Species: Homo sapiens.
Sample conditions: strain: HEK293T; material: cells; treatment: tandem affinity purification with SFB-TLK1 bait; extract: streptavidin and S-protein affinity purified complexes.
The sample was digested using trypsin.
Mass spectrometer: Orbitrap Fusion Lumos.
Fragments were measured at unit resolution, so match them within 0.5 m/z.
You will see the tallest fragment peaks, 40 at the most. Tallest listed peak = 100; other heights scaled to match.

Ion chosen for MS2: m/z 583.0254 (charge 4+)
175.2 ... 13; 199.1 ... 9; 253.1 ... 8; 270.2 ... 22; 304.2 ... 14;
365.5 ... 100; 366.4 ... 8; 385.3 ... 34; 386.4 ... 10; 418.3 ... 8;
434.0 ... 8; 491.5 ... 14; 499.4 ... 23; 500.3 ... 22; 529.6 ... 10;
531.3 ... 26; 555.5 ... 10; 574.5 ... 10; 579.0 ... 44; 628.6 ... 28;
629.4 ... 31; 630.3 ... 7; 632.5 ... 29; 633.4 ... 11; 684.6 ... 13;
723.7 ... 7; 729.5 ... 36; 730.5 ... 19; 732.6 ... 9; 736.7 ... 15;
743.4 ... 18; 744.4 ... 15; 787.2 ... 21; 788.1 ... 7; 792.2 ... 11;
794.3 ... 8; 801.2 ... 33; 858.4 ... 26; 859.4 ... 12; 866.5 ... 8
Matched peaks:
mz,ion
175.2,y1+
304.2,y2+
418.3,y3+
531.3,y4+
632.5,y5+
729.5,y6+
365.5,y6++
866.5,y7+
434.0,y7++
555.5,y9++
736.7,y12++
529.6,y13+++
270.2,b2+
385.3,b3+
858.4,b7+
732.6,b12++
801.2,b13++
253.1,b2-NH3+
792.2,b13-H2O++
491.5,y8++ or y12+++
579.0,p-H2O++++
386.4,b3+ 13C
633.4,y5+ 13C
730.5,y6+ 13C
859.4,b7+ 13C
Call: RIN[Deamidated]N[Deamidated]EDNSQFKDHPTLNER [60%]; RIN[Deamidated]NEDN[Deamidated]SQFKDHPTLNER [20%]; RINN[Deamidated]EDN[Deamidated]SQFKDHPTLNER [10%]
Protein match: Serine/threonine-protein kinase tousled-like 1 (TLK1, Q9UKI8); Protein positions: 437-455; Protein's organism: Homo sapiens; Precursor neutral mass: 2328.072 Da